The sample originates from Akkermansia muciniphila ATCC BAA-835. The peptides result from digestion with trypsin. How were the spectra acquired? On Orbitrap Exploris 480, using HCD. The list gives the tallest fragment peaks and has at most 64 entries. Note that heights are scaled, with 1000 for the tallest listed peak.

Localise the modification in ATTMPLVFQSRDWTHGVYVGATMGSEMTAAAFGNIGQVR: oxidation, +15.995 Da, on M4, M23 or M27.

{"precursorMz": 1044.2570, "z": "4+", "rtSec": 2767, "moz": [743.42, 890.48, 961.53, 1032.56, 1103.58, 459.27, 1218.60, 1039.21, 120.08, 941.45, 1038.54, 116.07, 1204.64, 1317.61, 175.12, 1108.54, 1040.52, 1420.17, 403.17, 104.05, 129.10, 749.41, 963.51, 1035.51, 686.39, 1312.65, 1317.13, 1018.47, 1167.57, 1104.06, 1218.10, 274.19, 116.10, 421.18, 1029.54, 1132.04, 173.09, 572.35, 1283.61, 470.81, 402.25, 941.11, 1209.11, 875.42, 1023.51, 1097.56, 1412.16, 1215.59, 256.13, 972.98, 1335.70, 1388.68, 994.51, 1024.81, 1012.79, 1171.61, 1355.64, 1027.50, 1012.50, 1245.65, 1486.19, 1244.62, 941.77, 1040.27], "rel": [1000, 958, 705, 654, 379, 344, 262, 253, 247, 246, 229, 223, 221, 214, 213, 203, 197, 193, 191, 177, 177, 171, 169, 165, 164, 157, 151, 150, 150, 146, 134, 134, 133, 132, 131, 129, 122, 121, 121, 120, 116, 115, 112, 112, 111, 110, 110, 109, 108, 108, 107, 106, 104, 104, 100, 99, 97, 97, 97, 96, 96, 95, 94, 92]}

Result: site M4, ATTM[Oxidation]PLVFQSRDWTHGVYVGATMGSEMTAAAFGNIGQVR. Evidence: b4 at 421.18, b21^2 at 1167.57 and b22^2 at 1218.10. Fits M4. Does not fit M23. Putting the modification on M4 matches b21^2 at 1167.57, b22^2 at 1218.10 and b26^2 at 1420.17; putting it on M27 does not.

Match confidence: 0.99
Assigned peaks: y1 175.12, y2 274.19, y3 402.25, y4 459.27, y5 572.35, y6 686.39, y7 743.42, y8 890.48, y9 961.53, y10 1032.56, y11 1103.58, y12 1204.64, y13 1335.70, b2 173.09, b4 421.18, b20^2 1132.04, b21^2 1167.57, b22^2 1218.10, b23^2 1283.61, b25^2 1355.64, b26^2 1420.17, b3-18 256.13, b4-18 403.17, imm M 104.05, imm F 120.08, b22^2 13C 1218.60